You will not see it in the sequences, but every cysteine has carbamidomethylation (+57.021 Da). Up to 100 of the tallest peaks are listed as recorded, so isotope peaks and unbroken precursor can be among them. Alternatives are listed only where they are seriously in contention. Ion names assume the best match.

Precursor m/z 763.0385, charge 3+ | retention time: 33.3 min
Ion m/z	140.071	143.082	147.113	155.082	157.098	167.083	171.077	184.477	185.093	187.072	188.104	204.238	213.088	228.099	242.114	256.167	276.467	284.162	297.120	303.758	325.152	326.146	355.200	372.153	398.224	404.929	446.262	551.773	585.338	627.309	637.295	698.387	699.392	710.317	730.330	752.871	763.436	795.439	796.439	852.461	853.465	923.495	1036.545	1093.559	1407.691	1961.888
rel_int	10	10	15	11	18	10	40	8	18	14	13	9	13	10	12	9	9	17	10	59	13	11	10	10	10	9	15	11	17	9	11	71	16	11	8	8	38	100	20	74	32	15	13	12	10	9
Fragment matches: 147.113 y_1, 585.338 y_6, 698.387 y_7, 795.439 y_8, 398.224 y_8++, 852.461 y_9, 923.495 y_10, 1036.545 y_11, 1093.559 y_12, 1407.691 y_16, 752.871 y_17++, 187.072 b_2, 372.153 b_5, 637.295 b_8-H2O, 143.082 int. P[Oxidation]G-CO, 155.082 int. GP, 157.098 int. GV, 171.077 int. P[Oxidation]G, 185.093 int. AP[Oxidation], 228.099 int. P[Oxidation]GG, 242.114 int. GAP[Oxidation], 284.162 int. P[Oxidation]GI, 325.152 int. GPP[Oxidation]G, 355.200 int. AP[Oxidation]GI, 699.392 y_7 M+1, 796.439 y_8 M+1, 853.465 y_9 M+1
Assignment: GEGGAP[Oxidation]GIAGPP[Oxidation]GGSGP[Oxidation]AGPP[Oxidation]GPQGVK
Probability: 35%

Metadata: Species of origin: Equus caballus. enzyme=trypsin. Data were collected on Q Exactive HF.